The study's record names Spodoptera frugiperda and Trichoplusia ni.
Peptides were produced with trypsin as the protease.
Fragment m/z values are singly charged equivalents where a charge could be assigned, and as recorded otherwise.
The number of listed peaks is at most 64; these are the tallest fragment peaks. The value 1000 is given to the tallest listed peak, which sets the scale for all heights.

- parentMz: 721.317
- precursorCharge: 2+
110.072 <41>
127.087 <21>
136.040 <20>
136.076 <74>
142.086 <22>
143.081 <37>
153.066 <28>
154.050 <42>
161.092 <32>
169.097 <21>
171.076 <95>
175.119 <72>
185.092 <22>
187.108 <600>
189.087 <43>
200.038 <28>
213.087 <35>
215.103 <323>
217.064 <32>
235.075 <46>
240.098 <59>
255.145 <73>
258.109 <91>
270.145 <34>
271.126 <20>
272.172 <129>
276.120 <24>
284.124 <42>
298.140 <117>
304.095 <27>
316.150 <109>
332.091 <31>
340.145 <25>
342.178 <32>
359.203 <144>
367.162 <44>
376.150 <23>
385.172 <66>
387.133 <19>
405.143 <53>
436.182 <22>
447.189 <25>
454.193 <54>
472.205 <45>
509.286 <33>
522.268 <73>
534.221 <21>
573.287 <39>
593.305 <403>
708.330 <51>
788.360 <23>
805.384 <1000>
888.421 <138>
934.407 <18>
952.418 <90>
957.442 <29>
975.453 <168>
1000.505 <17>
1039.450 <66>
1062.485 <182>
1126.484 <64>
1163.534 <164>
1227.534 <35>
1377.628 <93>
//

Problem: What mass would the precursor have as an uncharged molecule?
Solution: Mass (neutral) 1440.619 Da, computed as (m/z − 1.00728) × 2.

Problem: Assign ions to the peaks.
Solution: 805.384 = y7, 187.108 = a2, 593.305 = y5, 215.103 = b2, 1062.485 = y10-CH4SO, 975.453 = y9-CH4SO, 1163.534 = y11-CH4SO, 359.203 = y3, 888.421 = y8-CH4SO, 272.172 = y2, 298.140 = b3-H2O, 316.150 = b3, 171.076 = int. TS-H2O, 258.109 = int. TSS-H2O, 952.418 = y8, 136.076 = imm. Y, 522.268 = y4, 255.145 = y2-NH3, 175.119 = y1, 385.172 = b4-H2O, 1039.450 = y9, 1126.484 = y10, 708.330 = y6, 235.075 = int. SM[Oxidation], 472.205 = b5-H2O, 189.087 = int. TS, 284.124 = int. PDA, 1227.534 = y11, 213.087 = int. PD, 342.178 = y3-NH3, 217.064 = int. SM[Oxidation]-H2O, 161.092 = int. TS-CO, 447.189 = int. PDAY, 276.120 = int. TSS, 788.360 = y7-NH3, 185.092 = int. SP, 534.221 = int. PDAYS, 934.407 = y8-H2O

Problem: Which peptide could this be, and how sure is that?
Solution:
1) DVTSSM[Oxidation]PDAYSPR: 99%

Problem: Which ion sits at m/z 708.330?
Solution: The peak at m/z 708.330 is y6: the last 6 residues (DAYSPR), charge 1+.

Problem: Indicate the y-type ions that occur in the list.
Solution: y1, y2, y3, y4, y5, y6, y7, y8, y9, y10 and y11.